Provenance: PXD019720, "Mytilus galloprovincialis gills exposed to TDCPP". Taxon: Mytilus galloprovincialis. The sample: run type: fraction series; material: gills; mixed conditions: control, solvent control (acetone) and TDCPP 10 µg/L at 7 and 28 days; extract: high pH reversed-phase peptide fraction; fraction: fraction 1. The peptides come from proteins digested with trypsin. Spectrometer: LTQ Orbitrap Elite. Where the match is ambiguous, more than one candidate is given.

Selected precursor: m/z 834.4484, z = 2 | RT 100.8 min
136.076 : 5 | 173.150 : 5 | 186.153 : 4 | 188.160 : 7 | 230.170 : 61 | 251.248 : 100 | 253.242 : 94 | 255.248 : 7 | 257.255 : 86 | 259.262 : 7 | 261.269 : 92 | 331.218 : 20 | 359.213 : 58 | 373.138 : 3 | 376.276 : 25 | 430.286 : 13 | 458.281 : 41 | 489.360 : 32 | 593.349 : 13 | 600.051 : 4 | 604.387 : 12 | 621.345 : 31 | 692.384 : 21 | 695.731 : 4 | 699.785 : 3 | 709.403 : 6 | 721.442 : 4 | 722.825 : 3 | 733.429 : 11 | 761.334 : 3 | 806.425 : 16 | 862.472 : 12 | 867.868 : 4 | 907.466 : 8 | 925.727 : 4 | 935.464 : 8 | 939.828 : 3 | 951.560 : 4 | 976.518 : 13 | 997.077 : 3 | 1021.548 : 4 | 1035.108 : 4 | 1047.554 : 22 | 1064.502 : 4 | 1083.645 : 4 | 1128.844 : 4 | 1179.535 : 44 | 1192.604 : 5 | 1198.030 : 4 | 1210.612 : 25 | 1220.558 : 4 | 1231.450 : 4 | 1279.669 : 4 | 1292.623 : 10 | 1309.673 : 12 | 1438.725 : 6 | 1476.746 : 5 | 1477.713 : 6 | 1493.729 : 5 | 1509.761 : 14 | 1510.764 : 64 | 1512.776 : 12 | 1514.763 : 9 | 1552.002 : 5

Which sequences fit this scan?
1. (+229.16)-EVYANEEDLK(+229.16) | very high

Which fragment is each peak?
230.170 = whole tag, 359.213 = b1+, 1179.535 = b8+, 458.281 = b2+, 489.360 = y2+, 621.345 = b3+, 376.276 = y1+, 1210.612 = y8+, 1047.554 = y7+, 692.384 = b4+, 331.218 = a1+, 806.425 = b5+, 593.349 = a3+, 976.518 = y6+, 430.286 = a2+, 1309.673 = y9+, 862.472 = y5+, 604.387 = y3+, 733.429 = y4+, 1292.623 = b9+, 935.464 = b6+, 907.466 = a6+, 136.076 = imm. Y, 1192.604 = y8-H2O+, 1064.502 = b7+, 373.138 = internal-NEE

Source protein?
Microsomal glutathione S-transferase 1 (MGAL_10B030727, A0A8B6GIY6), residues 44 to 53.

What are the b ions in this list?
b1, b2, b3, b4, b5, b6, b7, b8 and b9.